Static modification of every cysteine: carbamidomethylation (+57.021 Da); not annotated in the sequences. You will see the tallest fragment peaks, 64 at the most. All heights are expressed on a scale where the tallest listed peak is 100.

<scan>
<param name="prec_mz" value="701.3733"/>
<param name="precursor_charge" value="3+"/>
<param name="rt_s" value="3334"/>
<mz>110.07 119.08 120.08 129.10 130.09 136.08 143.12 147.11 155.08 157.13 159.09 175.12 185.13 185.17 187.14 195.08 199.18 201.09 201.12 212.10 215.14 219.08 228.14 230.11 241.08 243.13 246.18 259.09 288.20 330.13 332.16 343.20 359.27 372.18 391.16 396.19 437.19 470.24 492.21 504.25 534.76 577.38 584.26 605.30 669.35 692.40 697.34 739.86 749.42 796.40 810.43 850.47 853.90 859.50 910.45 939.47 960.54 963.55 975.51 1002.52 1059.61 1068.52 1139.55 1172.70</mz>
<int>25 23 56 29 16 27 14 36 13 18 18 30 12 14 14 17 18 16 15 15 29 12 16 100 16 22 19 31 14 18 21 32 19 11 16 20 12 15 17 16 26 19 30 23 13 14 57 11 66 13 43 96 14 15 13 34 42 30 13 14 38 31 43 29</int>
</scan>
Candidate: NGQHFILEEAITGDFALVK
Reliability: almost certain, 99%
PTMs: none
Theoretical neutral mass: 2101.0844 Da
Error: +6.5 ppm
Intensity explained: 59%
Backbone bonds with an ion: 13 of 18
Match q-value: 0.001
Protein's organism: Homo sapiens
Observed mass: 2101.098 Da
Peptide ends: one end was not made by the enzyme
Residues whose order the peaks leave open: N1-H4, D14-A16
Marked peaks: immonium H = 110.07 | immonium F = 120.08 | y1-H2O = 129.10 | y1-NH3 = 130.09 | y1 = 147.11 | AI-CO internal = 157.13 | AI internal = 185.13 | IT-CO internal = 187.14 | EA internal = 201.09 | IT internal = 215.14 | EE-H2O internal = 241.08 | LE internal = 243.13 | y2 = 246.18 | EE internal = 259.09 | EEA internal = 330.13 | AITG internal = 343.20 | y3 = 359.27 | LEE internal = 372.18 | GDFA internal = 391.16 | b4 = 437.19 | b8 2+ = 470.24 | b9 2+ = 534.76 | b5 = 584.26 | a6 = 669.35 | y6 = 692.40 | b6 = 697.34 | y7 = 749.42 | b7 = 810.43 | y8 = 850.47 | b8 = 939.47 | y9 = 963.55 | b9 = 1068.52 | b10 = 1139.55

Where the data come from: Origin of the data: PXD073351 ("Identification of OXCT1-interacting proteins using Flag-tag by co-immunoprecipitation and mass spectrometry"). Sample: Homo sapiens. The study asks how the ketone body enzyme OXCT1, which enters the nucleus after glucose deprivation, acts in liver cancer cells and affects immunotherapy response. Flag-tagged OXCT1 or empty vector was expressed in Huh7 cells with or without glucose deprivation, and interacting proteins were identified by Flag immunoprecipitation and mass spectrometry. Experimental condition: strain: Huh7; material: cells; extract: Flag immunoprecipitate, in-gel trypsin digest. The enzyme used for digestion was trypsin. Acquired on Q Exactive HF-X with HCD.